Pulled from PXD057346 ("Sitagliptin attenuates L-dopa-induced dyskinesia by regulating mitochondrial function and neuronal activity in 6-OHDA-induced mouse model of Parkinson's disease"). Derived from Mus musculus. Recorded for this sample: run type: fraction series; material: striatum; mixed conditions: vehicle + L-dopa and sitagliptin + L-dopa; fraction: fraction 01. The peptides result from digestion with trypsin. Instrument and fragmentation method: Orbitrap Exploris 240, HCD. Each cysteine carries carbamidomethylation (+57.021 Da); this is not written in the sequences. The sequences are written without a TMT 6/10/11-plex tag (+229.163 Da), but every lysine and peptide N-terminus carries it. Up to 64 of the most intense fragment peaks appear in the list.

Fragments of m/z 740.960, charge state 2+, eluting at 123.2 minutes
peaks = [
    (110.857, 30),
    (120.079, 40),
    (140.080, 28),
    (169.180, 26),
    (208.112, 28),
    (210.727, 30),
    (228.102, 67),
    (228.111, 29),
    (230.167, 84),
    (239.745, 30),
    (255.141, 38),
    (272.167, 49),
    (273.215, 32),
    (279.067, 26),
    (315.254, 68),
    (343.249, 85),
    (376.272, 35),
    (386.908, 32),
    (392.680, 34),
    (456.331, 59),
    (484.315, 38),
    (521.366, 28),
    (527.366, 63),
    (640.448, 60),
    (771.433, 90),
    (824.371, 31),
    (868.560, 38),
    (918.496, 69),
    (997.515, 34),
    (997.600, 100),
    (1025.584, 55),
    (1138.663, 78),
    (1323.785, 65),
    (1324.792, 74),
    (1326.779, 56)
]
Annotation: 272.167 = y2+ +PR, 484.315 = y4+ +VL, 1025.584 = y9+, 1138.663 = y10+ +L, 343.249 = b1+ +L, 456.331 = b2+ +L, 527.366 = b3+ +A, 640.448 = b4+ +L, 868.560 = b6+ +VE, 997.600 = b7+ +E, 255.141 = y2-NH3+, 315.254 = a1+, 230.167 = cleaved tag
Top candidate: LLALVEEVLPR
Conf.: 0.99
Competing matches: none
Modified residues: only the fixed ones
Matched intensity: 47%
Backbone bonds with an ion: 7 of 10
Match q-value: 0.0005
Species: Mus musculus
Precursor neutral mass: 1479.905 Da
Order not shown by the fragments: V5-E6, V8-L9, P10-R11